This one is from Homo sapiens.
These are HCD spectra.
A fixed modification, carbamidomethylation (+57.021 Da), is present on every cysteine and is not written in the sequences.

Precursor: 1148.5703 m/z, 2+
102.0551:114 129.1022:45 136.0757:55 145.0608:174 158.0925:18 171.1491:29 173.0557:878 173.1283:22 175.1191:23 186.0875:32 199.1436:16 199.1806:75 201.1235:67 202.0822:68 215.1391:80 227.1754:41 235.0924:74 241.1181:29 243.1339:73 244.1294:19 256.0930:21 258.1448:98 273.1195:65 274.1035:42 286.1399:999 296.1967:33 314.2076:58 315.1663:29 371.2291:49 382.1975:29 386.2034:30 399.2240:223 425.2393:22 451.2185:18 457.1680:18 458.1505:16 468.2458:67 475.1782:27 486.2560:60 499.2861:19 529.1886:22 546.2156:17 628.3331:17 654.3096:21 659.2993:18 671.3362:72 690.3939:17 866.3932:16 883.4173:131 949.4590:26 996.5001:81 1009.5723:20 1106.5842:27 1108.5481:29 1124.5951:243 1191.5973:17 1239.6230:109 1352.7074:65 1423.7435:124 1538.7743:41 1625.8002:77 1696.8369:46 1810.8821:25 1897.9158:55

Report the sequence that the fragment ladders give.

Converting the precursor at m/z 1148.5703 (2+) to neutral mass gives 2295.126 Da.

y ladder, read from the C-terminal end, beginning with water plus a proton (19.018):
y2 235.0924: +216.0746 = a gap (could be D + T, or E + S, in either order)
y(n) 883.4173: +648.3249 = unidentified residues
y(n) 996.5001: +113.0828 = L/I
y(n) 1124.5951: +128.0950 = K
y(n) 1239.6230: +115.0279 = D
y(n) 1352.7074: +113.0844 = L/I
y(n) 1423.7435: +71.0361 = A
y(n) 1538.7743: +115.0308 = D
y(n) 1625.8002: +87.0259 = S
y(n) 1696.8369: +71.0367 = A
y(n) 1810.8821: +114.0452 = N
y(n) 1897.9158: +87.0337 = S
From: last y ion; to: whole peptide (MH+); difference: 398.22 = unidentified residues

b series, read from the N-terminus, starting from a proton (1.007):
b(n) 173.0557: +172.0484 = a gap (could be D + G, in either order)
b(n) 286.1399: +113.0842 = L/I
b(n) 399.2240: +113.0841 = L/I
b(n) 486.2560: +87.0320 = S
b(n) 671.3362: +185.0802 = a gap (could be A + N, or G + Q, in either order)

Combined: <gap 172.0484>LLSNASDALDKL<gap 648.3249><gap 216.0746>. These steps give only the mass of each gap. L is written for L/I.

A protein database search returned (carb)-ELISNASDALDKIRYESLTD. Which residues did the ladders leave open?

The gap of 172.0484 is (carb)-E, calculated 172.048.
The gap of 648.3249 is RYESL, calculated 648.323.
The gap of 216.0746 is TD, calculated 216.075.
Whole peptide: calculated 2295.123 Da, measured 2295.126.

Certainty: near certain
Matched peaks:
102.0551 → immonium E
136.0757 → immonium Y
145.0608 → a1
158.0925 → internal NA-CO
173.0557 → b1
173.1283 → internal IS-CO
186.0875 → internal NA
199.1806 → internal LI-CO
201.1235 → internal IS
202.0822 → internal SN
215.1391 → internal LT
227.1754 → internal LI
235.0924 → y2
244.1294 → internal DK
256.0930 → internal ASD-H2O
258.1448 → a2
273.1195 → internal SNA
274.1035 → internal ASD
286.1399 → b2
296.1967 → internal LIS-H2O
314.2076 → internal LIS
315.1663 → internal ISN
371.2291 → a3
386.2034 → internal ISNA
399.2240 → b3
468.2458 → b4-H2O
486.2560 → b4
654.3096 → b6-NH3
671.3362 → b6
866.3932 → y7-NH3
883.4173 → y7
949.4590 → y17(2+)
996.5001 → y8
1106.5842 → y9-H2O
1124.5951 → y9
1239.6230 → y10
1352.7074 → y11
1423.7435 → y12
1538.7743 → y13
1625.8002 → y14
1696.8369 → y15
1810.8821 → y16
1897.9158 → y17